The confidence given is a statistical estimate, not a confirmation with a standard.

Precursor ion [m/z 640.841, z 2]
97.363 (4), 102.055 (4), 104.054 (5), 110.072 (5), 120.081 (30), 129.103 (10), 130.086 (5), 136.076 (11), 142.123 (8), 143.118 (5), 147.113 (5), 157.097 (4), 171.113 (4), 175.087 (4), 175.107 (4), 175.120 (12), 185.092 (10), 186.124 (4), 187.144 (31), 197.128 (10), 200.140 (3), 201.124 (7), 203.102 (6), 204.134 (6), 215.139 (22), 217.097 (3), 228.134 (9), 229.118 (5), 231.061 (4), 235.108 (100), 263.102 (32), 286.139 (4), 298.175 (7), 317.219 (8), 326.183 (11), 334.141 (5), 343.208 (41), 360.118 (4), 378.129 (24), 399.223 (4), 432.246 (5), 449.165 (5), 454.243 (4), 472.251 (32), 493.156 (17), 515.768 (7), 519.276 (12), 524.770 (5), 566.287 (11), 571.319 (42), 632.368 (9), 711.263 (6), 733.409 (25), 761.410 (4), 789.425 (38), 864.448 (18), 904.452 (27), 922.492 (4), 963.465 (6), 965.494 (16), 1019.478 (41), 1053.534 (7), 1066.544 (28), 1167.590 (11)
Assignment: ITTTMTLSDLGK
Match confidence: confident
Next best: none
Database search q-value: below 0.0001; Organism: Paracoccus denitrificans; Neutral mass: 1279.667 Da; Order taken from the database: none
What each peak is:
m/z 104.05: immonium M
m/z 129.10: y1-H2O
m/z 130.09: y1-NH3
m/z 147.11: y1
m/z 186.12: y2-H2O
m/z 187.14: a2
m/z 197.13: b2-H2O
m/z 204.13: y2
m/z 215.14: b2
m/z 286.14: internal-DLG
m/z 298.18: b3-H2O
m/z 317.22: y3
m/z 334.14: internal-TTM
m/z 399.22: b4-H2O
m/z 432.25: y4
m/z 519.28: y5
m/z 524.77: y10-H2O 2+
m/z 632.37: y6
m/z 733.41: y7
m/z 864.45: y8
m/z 965.49: y9
m/z 1066.54: y10
m/z 1167.59: y11
Probable co-eluting peptide: DFDDFAVEPAR (2+), giving y1 175.12, b2 263.10, y3 343.21, b3 378.13, y4 472.25, b4 493.16, y5 571.32, b6 711.26, y7 789.43, y8 904.45, y9 1019.48

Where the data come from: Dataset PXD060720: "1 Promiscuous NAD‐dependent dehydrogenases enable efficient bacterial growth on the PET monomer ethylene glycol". Sampled organism(s): Paracoccus denitrificans SD1. The sample: material: cells. Proteins were subjected to digestion with trypsin. Instrument: Orbitrap Exploris 480; fragmentation: HCD.